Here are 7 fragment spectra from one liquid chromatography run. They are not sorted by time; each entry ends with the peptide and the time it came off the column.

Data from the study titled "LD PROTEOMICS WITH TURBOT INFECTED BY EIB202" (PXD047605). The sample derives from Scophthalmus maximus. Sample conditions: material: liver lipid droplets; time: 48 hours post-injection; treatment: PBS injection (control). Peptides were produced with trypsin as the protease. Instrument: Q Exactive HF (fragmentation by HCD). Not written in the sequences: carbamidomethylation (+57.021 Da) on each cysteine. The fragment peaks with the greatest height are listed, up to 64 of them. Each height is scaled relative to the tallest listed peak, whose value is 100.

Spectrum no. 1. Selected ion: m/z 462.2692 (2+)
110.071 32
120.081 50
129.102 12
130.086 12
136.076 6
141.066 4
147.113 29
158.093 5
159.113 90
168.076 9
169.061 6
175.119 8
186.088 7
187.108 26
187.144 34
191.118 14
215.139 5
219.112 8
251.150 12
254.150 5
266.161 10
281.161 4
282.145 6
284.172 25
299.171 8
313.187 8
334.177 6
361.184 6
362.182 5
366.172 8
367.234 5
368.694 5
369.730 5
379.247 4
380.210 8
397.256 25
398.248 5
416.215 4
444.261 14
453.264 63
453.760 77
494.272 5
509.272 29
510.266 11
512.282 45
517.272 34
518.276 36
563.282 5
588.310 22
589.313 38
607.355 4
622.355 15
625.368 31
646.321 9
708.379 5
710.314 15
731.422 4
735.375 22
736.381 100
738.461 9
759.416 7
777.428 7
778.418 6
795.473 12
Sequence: QGLLDIHK
Match confidence: almost certain, 99%
Fragment assignments: 453.76 is precursor-17^2 | 453.26 is precursor-18^2 | 512.28 is y4 | 110.07 is imm(H) | 625.37 is y5 | 147.11 is y1 | 509.27 is b5-18 | 397.26 is y3 | 284.17 is y2 | 622.36 is b6-18 | 130.09 is y1-17 | 129.10 is y1-18 | 795.47 is y7 | 251.15 is internal-IH | 266.16 is y2-18 | 168.08 is b2-18 | 313.19 is y5^2 | 299.17 is b3 | 380.21 is b7-18^2 | 777.43 is b7 | 759.42 is b7-18 | 186.09 is b2 | 282.15 is b3-17 | 169.06 is b2-17 | 494.27 is y4-18 | 158.09 is a2 | 369.73 is y6^2 | 281.16 is b3-18 | 379.25 is y3-18 | 607.36 is y5-18
Retention time: 18.4 min

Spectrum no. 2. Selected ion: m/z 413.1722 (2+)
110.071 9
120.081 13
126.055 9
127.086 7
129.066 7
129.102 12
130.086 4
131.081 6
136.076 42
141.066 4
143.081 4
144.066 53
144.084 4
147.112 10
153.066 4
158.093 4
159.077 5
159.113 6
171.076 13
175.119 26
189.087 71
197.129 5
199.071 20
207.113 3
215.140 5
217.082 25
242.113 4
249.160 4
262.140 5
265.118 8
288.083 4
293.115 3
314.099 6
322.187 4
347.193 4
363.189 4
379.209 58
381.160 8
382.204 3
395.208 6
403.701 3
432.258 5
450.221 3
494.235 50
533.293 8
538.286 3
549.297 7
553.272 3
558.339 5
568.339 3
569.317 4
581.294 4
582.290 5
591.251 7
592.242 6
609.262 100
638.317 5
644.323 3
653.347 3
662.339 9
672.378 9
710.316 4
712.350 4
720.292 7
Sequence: DTDDGFR
Match confidence: almost certain, 99%
Fragment assignments: 609.26 is y5 | 189.09 is a2 | 379.21 is y3 | 494.24 is y4 | 175.12 is y1 | 217.08 is b2 | 199.07 is b2-18 | 120.08 is imm(F) | 591.25 is y5-18 | 314.10 is b3-18 | 592.24 is y5-17 | 158.09 is y1-17 | 710.32 is y6 | 322.19 is y2 | 288.08 is internal-DDG
Retention time: 6.9 min

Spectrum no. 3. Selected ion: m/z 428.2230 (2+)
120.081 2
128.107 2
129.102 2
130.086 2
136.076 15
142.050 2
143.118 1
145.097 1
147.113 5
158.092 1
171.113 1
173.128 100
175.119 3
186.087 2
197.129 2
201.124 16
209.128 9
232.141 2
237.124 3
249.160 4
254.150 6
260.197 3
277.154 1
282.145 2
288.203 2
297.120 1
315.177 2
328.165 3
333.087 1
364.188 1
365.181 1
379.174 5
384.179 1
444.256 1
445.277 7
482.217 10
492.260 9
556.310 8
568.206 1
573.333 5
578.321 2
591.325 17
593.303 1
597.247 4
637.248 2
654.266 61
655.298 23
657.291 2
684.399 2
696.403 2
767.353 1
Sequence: SLYLM[Oxidation]GR
Match confidence: almost certain, 99%
Fragment assignments: 173.13 is a2 | 591.33 is y5-64 | 201.12 is b2 | 136.08 is imm(Y) | 492.26 is y4 | 379.17 is y3 | 249.16 is internal-LY-28 | 175.12 is y1 | 328.17 is y5^2 | 315.18 is y3-64 | 232.14 is y2 | 364.19 is b3 | 277.15 is internal-LY | 158.09 is y1-17
Retention time: 15.8 min

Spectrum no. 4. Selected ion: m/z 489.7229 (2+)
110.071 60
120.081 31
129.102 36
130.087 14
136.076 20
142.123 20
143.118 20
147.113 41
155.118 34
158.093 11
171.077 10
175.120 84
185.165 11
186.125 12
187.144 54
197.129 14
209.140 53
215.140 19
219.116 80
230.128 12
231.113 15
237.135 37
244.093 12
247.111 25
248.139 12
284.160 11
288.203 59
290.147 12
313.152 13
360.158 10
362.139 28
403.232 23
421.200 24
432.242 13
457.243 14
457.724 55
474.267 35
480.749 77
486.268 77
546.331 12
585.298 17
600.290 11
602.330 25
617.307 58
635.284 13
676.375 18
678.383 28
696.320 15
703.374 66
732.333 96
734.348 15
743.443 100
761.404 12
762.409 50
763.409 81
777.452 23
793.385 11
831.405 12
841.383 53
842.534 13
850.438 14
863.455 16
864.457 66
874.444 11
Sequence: M[Oxidation]VDMPVDR
Match confidence: almost certain, 99%
Fragment assignments: 732.33 is y6 | 175.12 is y1 | 219.12 is a2 | 486.27 is y4 | 617.31 is y5 | 457.72 is precursor-64^2 | 362.14 is b3 | 247.11 is b2 | 290.15 is y2 | 831.41 is y7 | 158.09 is y1-17
Retention time: 13.8 min

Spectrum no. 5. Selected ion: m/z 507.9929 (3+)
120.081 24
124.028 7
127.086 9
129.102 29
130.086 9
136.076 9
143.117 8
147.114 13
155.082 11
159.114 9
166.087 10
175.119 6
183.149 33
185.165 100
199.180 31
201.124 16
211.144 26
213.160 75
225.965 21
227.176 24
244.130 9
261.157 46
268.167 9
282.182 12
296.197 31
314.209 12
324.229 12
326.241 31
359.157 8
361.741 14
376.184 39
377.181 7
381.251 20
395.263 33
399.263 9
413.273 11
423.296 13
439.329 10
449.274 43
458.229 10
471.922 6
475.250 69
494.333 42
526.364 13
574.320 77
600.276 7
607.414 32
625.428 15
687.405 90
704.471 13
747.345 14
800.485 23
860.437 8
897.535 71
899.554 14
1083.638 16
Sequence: VILLSVPLLVVDNK
Match confidence: almost certain, 99%
Fragment assignments: 185.17 is a2 | 687.41 is y6 | 574.32 is y5 | 213.16 is b2 | 897.54 is y8 | 475.25 is y4 | 261.16 is y2 | 449.27 is y8^2 | 376.18 is y3 | 183.15 is internal-PL-28 | 607.41 is b6-18 | 296.20 is internal-LLS-18 | 199.18 is internal-IL-28 | 326.24 is b3 | 129.10 is y1-18 | 211.14 is internal-PL | 227.18 is internal-IL | 800.49 is y7 | 1083.64 is y10 | 201.12 is internal-LS | 625.43 is b6 | 704.47 is b7-18 | 147.11 is y1 | 526.36 is b5 | 423.30 is internal-VPLL | 314.21 is internal-LLS | 324.23 is internal-PLL | 413.27 is internal-LLSV | 458.23 is y4-17 | 439.33 is b4 | 130.09 is y1-17 | 244.13 is y2-17 | 359.16 is y3-17
Retention time: 81.6 min

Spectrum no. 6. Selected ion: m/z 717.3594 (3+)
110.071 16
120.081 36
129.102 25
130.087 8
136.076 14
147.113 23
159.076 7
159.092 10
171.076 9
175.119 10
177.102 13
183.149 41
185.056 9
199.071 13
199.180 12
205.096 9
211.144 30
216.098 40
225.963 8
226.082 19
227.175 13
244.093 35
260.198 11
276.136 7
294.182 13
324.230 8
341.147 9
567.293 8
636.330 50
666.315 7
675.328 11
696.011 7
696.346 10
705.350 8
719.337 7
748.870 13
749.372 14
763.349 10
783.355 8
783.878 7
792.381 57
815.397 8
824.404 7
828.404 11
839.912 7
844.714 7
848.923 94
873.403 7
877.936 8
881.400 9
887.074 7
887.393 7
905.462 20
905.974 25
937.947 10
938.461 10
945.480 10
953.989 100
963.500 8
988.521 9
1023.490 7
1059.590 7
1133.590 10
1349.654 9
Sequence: NEPILSFSEGSSERDELLK
Match confidence: almost certain, 99%
Fragment assignments: 953.99 is y17^2 | 848.92 is y15^2 | 792.38 is y14^2 | 636.33 is b6-18 | 183.15 is internal-PI-28 | 216.10 is a2 | 120.08 is imm(F) | 244.09 is b2 | 211.14 is internal-PI | 129.10 is y1-18 | 147.11 is y1 | 905.46 is y16^2 | 226.08 is b2-18 | 749.37 is y13^2+i | 748.87 is y13^2 | 227.18 is internal-IL | 199.18 is internal-IL-28 | 260.20 is y2 | 675.33 is y12^2 | 945.48 is y17-17^2 | 1133.59 is y10 | 1349.65 is y12 | 341.15 is b3 | 130.09 is y1-17 | 567.29 is y10^2 | 324.23 is internal-PIL | 666.32 is y12-18^2 | 783.88 is y14-17^2 | 839.91 is y15-18^2
Retention time: 46.2 min

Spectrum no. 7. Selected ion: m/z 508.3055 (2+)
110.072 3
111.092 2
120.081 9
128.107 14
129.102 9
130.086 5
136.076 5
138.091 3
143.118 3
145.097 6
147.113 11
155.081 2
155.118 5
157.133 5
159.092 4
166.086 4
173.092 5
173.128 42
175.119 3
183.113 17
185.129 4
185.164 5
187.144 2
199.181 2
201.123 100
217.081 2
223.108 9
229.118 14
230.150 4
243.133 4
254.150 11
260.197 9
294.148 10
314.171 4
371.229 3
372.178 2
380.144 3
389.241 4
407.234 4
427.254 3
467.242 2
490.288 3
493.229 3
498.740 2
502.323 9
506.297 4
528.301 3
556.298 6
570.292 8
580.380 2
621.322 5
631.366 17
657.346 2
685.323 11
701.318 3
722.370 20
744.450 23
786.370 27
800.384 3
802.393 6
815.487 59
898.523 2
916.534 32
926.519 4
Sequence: VTALELELK
Match confidence: almost certain, 99%
Fragment assignments: 201.12 is b2 | 815.49 is y7 | 173.13 is a2 | 916.53 is y8 | 744.45 is y6 | 631.37 is y5 | 183.11 is b2-18 | 254.15 is b3-18 | 147.11 is y1 | 260.20 is y2 | 502.32 is y4 | 129.10 is y1-18 | 145.10 is internal-TA-28 | 157.13 is internal-AL-28 | 130.09 is y1-17 | 173.09 is internal-TA | 314.17 is internal-ALE | 243.13 is internal-LE | 389.24 is y3 | 185.13 is internal-AL | 427.25 is internal-ALEL | 371.23 is y3-18 | 898.52 is y8-18 | 372.18 is internal-ELE | 155.08 is internal-TA-18
Retention time: 41.6 min